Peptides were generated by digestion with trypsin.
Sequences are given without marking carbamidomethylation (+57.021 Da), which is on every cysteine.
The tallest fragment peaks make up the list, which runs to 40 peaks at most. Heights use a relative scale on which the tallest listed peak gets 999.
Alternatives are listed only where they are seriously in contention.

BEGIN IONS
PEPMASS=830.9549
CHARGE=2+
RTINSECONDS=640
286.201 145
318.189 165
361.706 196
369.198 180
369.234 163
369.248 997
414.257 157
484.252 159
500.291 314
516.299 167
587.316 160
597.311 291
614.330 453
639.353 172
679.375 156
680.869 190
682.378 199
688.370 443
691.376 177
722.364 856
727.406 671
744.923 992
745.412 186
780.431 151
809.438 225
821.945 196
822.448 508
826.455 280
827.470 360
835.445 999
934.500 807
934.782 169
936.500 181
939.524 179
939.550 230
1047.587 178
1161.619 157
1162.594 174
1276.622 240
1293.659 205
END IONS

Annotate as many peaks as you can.
y6 (722.364); y7 +I (835.445); y8 +V (934.500); y9 +I (1047.587); y10 +N (1161.619); y12²⁺ +VD (688.370); y13²⁺ +L (744.923); y14²⁺ +A (780.431); b7 (727.406); b8 +V (826.455); b9 +I (939.550); y12-H2O²⁺ (679.375); b8-NH3 (809.438); precursor-H2O²⁺ (821.945); precursor-NH3²⁺ (822.448)

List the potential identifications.
TALVDNIVISHEPPR (very high, 99%)

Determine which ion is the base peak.
m/z 835.445 is y7: the last 7 residues (ISHEPPR), charge 1+.